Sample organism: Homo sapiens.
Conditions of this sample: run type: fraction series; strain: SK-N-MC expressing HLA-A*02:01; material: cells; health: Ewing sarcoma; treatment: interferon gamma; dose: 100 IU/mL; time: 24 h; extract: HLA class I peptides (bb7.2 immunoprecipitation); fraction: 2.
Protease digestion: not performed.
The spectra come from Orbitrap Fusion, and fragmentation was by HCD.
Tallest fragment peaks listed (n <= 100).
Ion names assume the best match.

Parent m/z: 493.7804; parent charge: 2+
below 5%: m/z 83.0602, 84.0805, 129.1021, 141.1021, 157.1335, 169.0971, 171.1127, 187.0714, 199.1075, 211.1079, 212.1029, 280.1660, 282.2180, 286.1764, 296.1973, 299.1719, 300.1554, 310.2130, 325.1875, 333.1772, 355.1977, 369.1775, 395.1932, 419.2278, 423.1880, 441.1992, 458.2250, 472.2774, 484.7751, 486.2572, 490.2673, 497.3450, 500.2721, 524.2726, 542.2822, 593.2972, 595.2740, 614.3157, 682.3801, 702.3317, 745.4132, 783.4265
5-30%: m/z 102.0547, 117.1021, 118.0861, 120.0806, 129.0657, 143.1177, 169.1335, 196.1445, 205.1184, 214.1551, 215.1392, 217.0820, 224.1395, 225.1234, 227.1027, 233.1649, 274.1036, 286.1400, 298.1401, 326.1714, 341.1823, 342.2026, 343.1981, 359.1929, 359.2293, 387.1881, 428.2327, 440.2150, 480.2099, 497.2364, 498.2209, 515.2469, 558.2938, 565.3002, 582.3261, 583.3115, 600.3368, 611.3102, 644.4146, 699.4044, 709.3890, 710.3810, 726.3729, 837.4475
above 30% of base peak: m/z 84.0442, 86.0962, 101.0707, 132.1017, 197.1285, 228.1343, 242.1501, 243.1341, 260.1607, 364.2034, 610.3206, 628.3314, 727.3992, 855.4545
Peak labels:
y1 132.1017
y2 260.1607
y3 359.2293
y7 745.4132
b2 242.1501
b3 343.1981
b4 458.2250
b5 515.2469
b6 628.3314
b7 727.3992
b8 855.4545
y2-NH3 243.1341
y3-NH3 342.2026
b2-H2O 224.1395
b2-NH3 225.1234
b3-H2O 325.1875
b3-NH3 326.1714
b4-H2O 440.2150
b4-NH3 441.1992
b5-H2O 497.2364
b5-NH3 498.2209
b6-H2O 610.3206
b6-NH3 611.3102
b7-H2O 709.3890
b8-H2O 837.4475
a1 101.0707
a2 214.1551
a6 600.3368
a7 699.4044
prec-H2O²⁺ 484.7751
int GI-CO 143.1177
int GI 171.1127
int LT-H2O 197.1285
int LT 215.1392
int TD 217.0820
int VQ 228.1343
int TDG 274.1036
int DGI 286.1400
int LTDG 387.1881
Imm-Q-NH3 84.0442
Imm-L/I 86.0962
Suggested sequence: QLTDGIVQI (confidence 99%)
Precursor mass error: +1.9 ppm
Matched intensity: 74%
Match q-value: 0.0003
From protein: RecQ-mediated genome instability protein 1 (RMI1, Q9H9A7)
Taxon: Homo sapiens
Measured neutral mass: 985.546 Da